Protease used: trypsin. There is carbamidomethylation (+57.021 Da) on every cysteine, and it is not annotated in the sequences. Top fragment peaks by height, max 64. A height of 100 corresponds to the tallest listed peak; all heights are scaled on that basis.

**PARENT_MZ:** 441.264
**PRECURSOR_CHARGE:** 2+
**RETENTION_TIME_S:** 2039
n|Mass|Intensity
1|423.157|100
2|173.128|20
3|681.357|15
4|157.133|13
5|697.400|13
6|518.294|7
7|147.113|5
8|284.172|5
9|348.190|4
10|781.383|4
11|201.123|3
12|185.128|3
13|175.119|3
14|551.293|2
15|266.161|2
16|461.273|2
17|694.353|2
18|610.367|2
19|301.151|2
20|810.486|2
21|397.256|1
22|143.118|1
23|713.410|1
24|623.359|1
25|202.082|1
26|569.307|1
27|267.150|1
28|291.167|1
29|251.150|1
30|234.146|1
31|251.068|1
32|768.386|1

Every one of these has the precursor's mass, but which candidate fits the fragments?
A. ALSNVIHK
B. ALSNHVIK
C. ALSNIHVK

Choice A (ALSNVIHK).

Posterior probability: 0.99
Fragment annotation:
147.113 y(1)
157.133 a(2)
185.128 b(2)
266.161 y(2)-H2O
284.172 y(2)
301.151 internal SNV
397.256 y(3)
610.367 y(5)
697.400 y(6)
810.486 y(7)